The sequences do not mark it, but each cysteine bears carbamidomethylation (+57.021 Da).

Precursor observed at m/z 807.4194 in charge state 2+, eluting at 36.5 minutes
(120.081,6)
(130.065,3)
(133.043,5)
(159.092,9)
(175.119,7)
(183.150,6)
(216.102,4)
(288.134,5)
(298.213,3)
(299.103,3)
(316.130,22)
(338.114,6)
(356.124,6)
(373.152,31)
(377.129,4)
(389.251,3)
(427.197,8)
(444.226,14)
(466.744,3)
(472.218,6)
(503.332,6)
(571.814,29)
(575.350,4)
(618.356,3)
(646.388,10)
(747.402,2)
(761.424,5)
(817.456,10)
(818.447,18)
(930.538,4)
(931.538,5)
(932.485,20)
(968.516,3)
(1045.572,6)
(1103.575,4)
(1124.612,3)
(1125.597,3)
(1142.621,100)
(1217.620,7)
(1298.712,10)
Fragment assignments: 175.12 -> y_1, 503.33 -> y_4, 618.36 -> y_5, 747.40 -> y_6, 932.49 -> y_8, 466.74 -> y_8++, 1045.57 -> y_9, 1142.62 -> y_10, 571.81 -> y_10++, 1298.71 -> y_12, 316.13 -> b_2, 373.15 -> b_3, 472.22 -> b_4, 1124.61 -> y_10-H2O, 1125.60 -> y_10-NH3, 288.13 -> a_2, 444.23 -> a_4, 159.09 -> imm. W
Peptide call: WEGVPIGQEDVTKR
P(correct): 99%
Theoretical neutral mass: 1612.8209 Da
Mass error: +2.1 ppm
Share of listed intensity explained: 69%
Backbone bonds with an ion: 9 of 13
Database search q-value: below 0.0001
Precursor neutral mass: 1612.824 Da
Order not fixed by the main ion series: W1-E2, G7-Q8, V11-K13
Likely also present: FSCNGDIGNASVTLR (2+, m/z 805.88): 389.25 -> y_3, 575.35 -> y_5, 646.39 -> y_6, 817.46 -> y_8, 930.54 -> y_9

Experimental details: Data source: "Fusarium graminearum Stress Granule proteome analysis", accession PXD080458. Organism(s): Fusarium graminearum. Recorded for this sample: extract: stress granule-enriched fraction. The sample was digested using trypsin. MS instrument: Q Exactive.